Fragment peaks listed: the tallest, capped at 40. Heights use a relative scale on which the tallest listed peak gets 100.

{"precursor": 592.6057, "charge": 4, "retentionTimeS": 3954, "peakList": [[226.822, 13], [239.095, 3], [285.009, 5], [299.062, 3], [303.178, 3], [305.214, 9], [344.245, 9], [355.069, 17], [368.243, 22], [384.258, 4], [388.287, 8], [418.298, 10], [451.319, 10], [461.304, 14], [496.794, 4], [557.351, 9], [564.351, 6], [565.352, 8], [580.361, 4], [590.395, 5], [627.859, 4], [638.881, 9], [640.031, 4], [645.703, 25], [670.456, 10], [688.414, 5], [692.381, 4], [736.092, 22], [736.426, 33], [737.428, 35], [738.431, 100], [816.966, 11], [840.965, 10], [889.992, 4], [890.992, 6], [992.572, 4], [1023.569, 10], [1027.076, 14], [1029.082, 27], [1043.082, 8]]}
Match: (tmtpro)-IIRPLSEYVGAEQRK(tmtpro)
P(correct): 99%
Runners-up: none in contention
Modifications: a TMTpro tag on the N-terminus and a TMTpro tag on K15 | Molecular formula: C94[13C]14H181N25[15N]4O29 | Monoisotopic mass: 2366.3931 Da | Explained intensity: 27% | Bond coverage: 8 of 14 | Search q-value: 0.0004 | Taxon: Bdellovibrio bacteriovorus | Order taken from the database: I2-R3, P4-S6, G10-E12, Q13-R14
Annotated peaks: 451.32 [y1 +K(tmtpro)] | 368.24 [y3^2+ +QR] | 992.57 [y6 +GAE] | 496.79 [y6^2+] | 627.86 [y8^2+ +YV] | 692.38 [y9^2+ +E] | 840.97 [y12^2+ +PLS] | 418.30 [b1 +(tmtpro)-I] | 344.25 [b3^2+ +IR] | 557.35 [b7^2+] | 638.88 [b8^2+ +Y] | 688.41 [b9^2+ +V] | 816.97 [b12^2+ +GAE] | 590.40 [y2-NH3] | 670.46 [b3-NH3] | 384.26 [b4-NH3^2+] | 305.21 [whole tag]

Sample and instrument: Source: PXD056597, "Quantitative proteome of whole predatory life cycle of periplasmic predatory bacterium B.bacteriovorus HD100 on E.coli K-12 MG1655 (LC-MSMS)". organism=Bdellovibrio bacteriovorus HD100. Recorded for this sample: strain: HD100 and K-12 MG1655; material: cell pellet; genotype: wild type; medium: Ca/HEPES buffer. The proteins underwent trypsin digestion. Measurements were performed with Orbitrap Fusion Lumos as the instrument.